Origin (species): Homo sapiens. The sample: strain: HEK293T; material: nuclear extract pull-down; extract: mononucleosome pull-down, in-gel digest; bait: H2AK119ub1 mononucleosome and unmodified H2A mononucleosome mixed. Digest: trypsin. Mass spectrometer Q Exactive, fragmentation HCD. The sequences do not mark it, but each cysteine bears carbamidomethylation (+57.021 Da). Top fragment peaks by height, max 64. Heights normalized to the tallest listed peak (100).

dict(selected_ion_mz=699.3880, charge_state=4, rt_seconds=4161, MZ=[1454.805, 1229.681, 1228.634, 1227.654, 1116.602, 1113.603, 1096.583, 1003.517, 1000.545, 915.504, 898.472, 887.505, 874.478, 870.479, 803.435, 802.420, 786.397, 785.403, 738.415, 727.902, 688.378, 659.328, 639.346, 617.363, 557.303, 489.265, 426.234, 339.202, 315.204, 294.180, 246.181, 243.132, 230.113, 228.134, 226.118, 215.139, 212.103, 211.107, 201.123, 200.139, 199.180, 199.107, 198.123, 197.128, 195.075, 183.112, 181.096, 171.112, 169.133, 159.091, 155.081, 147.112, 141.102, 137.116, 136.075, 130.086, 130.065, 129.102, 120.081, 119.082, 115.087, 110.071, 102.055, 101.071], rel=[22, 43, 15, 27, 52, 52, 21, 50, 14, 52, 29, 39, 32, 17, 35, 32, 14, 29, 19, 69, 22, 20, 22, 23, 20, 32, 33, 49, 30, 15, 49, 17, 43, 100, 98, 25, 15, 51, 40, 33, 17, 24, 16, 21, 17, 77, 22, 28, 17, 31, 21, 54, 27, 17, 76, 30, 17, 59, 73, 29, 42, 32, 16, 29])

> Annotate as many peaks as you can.
147.112 (y1); 246.181 (y2); 489.265 (y4); 617.363 (y5); 803.435 (y6); 874.478 (y7); 1003.517 (y8); 1116.602 (y9); 1229.681 (y10); 1454.805 (y12); 727.902 (y12²⁺); 228.134 (b2); 802.420 (b7); 915.504 (b8); 1113.603 (b10); 557.303 (b10²⁺); 129.102 (y1-H2O); 130.086 (y1-NH3); 211.107 (b2-NH3); 898.472 (b8-NH3); 1096.583 (b10-NH3); 887.505 (b16-H2O²⁺); 200.139 (a2); 155.081 (int PG); 171.112 (int GL); 181.096 (int PT-H2O); 197.128 (int TL-H2O); 198.123 (int PQ-CO); 199.107 (int PT); 212.103 (int NP); 215.139 (int TL); 226.118 (int PQ); 243.132 (int LE); 339.202 (int PQL); 426.234 (int PTLN); 101.071 (immonium Q); 102.055 (immonium E); 136.075 (immonium Y); 159.091 (immonium W)

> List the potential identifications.
#1 LNYTRPGLPTLNPQLLEAWKNEVK [confident, 99%]

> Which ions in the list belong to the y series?
y1, y2, y4, y5, y6, y7, y8, y9, y10 and y12.